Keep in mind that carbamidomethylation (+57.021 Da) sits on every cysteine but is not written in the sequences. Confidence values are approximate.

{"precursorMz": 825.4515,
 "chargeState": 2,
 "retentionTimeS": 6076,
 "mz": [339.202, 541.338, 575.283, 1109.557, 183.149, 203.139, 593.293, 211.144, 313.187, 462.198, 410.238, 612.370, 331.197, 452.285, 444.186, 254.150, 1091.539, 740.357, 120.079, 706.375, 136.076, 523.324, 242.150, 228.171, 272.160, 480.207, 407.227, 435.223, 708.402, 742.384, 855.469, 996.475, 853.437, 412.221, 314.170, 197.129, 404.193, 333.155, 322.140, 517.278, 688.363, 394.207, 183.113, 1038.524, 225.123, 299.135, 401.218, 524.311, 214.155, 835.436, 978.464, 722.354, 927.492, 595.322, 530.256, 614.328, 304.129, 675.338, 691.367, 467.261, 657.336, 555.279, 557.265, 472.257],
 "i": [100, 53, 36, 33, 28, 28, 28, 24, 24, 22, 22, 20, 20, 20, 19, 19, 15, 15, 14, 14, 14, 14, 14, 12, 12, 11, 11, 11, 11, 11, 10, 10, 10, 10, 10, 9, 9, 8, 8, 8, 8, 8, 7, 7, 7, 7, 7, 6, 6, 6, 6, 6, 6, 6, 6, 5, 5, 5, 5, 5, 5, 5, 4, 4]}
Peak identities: y2 203.139; y3 331.197; y5 541.338; y6 612.370; b3 272.160; b4 435.223; b6 593.293; b7 706.375; b8 853.437; b10 1038.524; b11 1109.557; y3-H2O 313.187; y3-NH3 314.170; y5-NH3 524.311; y9-NH3 927.492; b2-H2O 183.113; b3-H2O 254.150; b6-H2O 575.283; b7-H2O 688.363; b8-H2O 835.436; a4 407.227; internal-PI-CO 183.149; internal-PI 211.144; internal-IQ-CO 214.155; internal-IQ 242.150; internal-SAY-H2O 304.129; internal-SAY 322.140; internal-FGQ 333.155; internal-PIQ 339.202; internal-FGQA 404.193; internal-QAPI 410.238; internal-PIQL 452.285; F immonium 120.079; Y immonium 136.076
Best hit: ISAYSALFGQAPIQLA - confident
Modified residues: none
Calculated monoisotopic mass: 1648.8825 Da
Mass error: +3.6 ppm
Explained intensity: 71%
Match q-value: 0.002
From protein: Probable acetate kinase (SMACR_04303, A0A8S8ZY34)
Position in protein: 38-53
Neutral mass: 1648.888 Da
Termini: one end was not made by the enzyme
Order taken from the database: I1-A3, S5-A6, G9-Q10, P12-I13, L15-A16

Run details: Species: Sordaria macrospora. The sample: strain: R19027 (wild type); genotype: wild type; genome: PRJNA391581; material: mycelium; time: 7 days; medium: BMM liquid medium; method: trypsin digestion, pH 8. The peptides result from digestion with trypsin.